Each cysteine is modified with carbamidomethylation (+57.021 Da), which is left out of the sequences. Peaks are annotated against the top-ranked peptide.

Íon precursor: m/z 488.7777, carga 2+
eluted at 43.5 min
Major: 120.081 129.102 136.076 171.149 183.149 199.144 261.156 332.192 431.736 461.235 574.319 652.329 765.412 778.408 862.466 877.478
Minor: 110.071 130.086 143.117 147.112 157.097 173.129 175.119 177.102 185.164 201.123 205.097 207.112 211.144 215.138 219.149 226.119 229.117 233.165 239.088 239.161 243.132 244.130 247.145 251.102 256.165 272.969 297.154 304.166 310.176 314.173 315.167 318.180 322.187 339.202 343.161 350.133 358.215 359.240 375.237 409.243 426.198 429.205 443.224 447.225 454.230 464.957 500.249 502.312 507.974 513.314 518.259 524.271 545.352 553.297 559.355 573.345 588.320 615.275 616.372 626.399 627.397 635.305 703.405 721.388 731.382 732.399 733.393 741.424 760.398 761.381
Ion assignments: y1 +K at 147.11, y2 +N at 261.16, y3 +A at 332.19, y4 +E at 461.24, y5 +L at 574.32, y6 +F at 721.39, y7 +G at 778.41, y8 +V at 877.48, b2 +VV at 199.14, b3 +G at 256.17, y1-18 at 129.10, y1-17 at 130.09, y2-17 at 244.13, y3-17 at 315.17, y4-18 at 443.22, y7-18 at 760.40, y7-17 at 761.38, a2 at 171.15, internal VG at 157.10, internal GF-28 at 177.10, internal GF at 205.10, internal LE-28 at 215.14, internal LE at 243.13, internal VGF at 304.17, internal LEA at 314.17, internal GFL at 318.18, internal GFLE at 447.23, immonium F at 120.08
Call: VVGFLEANK (prob. 0.99)
PTMs: none
Calculated monoisotopic mass: 975.5389 Da
Intensity explained: 62%
Cleavages seen: 8 of 8
From protein: SH3 domain-binding glutamic acid-rich protein (SH3BGR, P55822)
Location: 86-94
Taxon: Homo sapiens
Precursor neutral mass: 975.541 Da

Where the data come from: Organism: Homo sapiens. Which fragmentation method? HCD.